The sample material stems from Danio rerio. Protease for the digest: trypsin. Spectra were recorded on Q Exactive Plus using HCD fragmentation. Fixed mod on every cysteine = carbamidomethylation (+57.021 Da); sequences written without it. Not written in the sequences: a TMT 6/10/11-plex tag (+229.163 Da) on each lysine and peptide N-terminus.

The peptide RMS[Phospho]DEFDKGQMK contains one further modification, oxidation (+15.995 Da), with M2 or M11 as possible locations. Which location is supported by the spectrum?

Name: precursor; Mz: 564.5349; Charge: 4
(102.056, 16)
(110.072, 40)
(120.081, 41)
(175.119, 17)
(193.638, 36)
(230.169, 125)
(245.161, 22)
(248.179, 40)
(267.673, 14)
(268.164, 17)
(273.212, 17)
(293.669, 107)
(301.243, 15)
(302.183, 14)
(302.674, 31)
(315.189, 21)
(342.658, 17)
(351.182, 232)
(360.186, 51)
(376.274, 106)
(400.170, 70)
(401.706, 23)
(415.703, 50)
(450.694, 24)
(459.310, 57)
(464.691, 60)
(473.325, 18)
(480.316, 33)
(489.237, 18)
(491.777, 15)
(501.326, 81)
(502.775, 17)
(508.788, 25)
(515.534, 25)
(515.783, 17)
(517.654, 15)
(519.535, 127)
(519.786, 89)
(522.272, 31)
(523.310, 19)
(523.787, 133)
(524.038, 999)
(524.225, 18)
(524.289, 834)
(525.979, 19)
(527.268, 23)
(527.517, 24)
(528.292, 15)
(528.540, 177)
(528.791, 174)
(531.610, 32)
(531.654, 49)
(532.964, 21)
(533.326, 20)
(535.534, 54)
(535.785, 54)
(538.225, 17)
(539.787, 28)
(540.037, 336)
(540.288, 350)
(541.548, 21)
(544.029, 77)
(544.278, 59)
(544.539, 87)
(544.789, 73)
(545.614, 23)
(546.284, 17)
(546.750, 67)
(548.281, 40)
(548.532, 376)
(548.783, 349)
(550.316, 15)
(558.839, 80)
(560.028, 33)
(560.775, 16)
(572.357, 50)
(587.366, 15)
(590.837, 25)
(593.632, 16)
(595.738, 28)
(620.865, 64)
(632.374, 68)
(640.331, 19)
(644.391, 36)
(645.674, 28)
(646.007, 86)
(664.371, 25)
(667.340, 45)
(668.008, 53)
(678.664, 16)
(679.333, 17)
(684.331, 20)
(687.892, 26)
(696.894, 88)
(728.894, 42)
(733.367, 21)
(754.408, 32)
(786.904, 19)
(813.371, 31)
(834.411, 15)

The answer is M11, corresponding to RMS[Phospho]DEFDKGQM[Oxidation]K. When tested against b4++ at 400.170, b5++ at 464.691 and y8++ at 728.894, the placement at M11 holds and the placement at M2 does not.

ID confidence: 0.99
Ion assignments: parent-CH4SO++++ (548.53) | parent-H3PO4++++ 13C (540.29) | parent-CH4SO++++ 13C (548.78) | parent-H3PO4++++ (540.04) | b4-H3PO4++ (351.18) | tag ion (230.17) | b3-H3PO4++ (293.67) | y1+ (376.27) | y8-CH4SO++ (696.89) | y5-CH4SO++ (501.33) | y6-CH4SO++ (558.84) | b4++ (400.17) | y7-CH4SO++ (632.37) | b7-H3PO4++ (546.75) | b5++ (464.69) | y2-CH4SO+ (459.31) | b5-H3PO4++ (415.70) | y8++ (728.89) | imm(F) (120.08) | b1++ (193.64) | y4-CH4SO+ (644.39) | parent-H2O++++ (560.03) | b7++ (595.74) | y7++ (664.37) | y6++ (590.84) | y5++ (533.33) | y2+ (523.31) | b6-H3PO4++ (489.24) | b3++ (342.66) | b6++ (538.23) | imm(E) (102.06) | y3-CH4SO+ (587.37)